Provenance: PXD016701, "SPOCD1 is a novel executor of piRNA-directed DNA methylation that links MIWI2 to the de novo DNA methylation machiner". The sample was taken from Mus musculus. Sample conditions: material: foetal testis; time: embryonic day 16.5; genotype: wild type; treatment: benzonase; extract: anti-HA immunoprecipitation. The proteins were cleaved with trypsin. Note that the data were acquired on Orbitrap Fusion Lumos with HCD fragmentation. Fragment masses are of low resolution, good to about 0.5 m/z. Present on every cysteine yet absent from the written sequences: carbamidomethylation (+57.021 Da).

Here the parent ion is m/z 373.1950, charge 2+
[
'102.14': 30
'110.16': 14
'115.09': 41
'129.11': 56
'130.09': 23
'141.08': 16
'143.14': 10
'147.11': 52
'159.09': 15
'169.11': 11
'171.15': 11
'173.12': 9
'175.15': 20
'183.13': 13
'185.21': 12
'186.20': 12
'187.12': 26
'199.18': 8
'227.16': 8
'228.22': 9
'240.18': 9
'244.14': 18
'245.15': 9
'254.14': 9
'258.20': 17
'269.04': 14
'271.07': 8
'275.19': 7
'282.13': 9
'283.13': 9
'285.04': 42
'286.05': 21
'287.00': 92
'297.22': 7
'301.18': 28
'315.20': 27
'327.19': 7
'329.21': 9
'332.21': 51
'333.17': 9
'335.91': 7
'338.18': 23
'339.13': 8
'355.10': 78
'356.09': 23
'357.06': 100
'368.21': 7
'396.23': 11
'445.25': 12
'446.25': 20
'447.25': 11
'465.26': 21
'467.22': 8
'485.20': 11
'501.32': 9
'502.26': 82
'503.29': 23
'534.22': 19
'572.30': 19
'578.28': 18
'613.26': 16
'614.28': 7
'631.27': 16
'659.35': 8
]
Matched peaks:
| m/z | ion |
|---|---|
| 502.26 | y5 |
| 129.11 | y1-H2O |
| 147.11 | y1 |
| 332.21 | y3 |
| 115.09 | b2 |
| 301.18 | b4 |
| 315.20 | y3-NH3 |
| 503.29 | y5 isotope |
| 244.14 | b3 |
| 258.20 | y2-NH3 |
| 631.27 | y6 |
| 445.25 | y4 |
| 396.23 | b5-H2O |
| 283.13 | b4-H2O |
| 275.19 | y2 |
Match: GGEGLGQK - confident, 99%
PTMs: none
Precursor error: -1.6 ppm
Share of listed intensity explained: 33%
Bond coverage: 6 of 7
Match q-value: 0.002
From protein: E3 ubiquitin-protein ligase RNF213 (Rnf213, E9Q555)
Protein positions: 373-380
Residues whose order the peaks leave open: none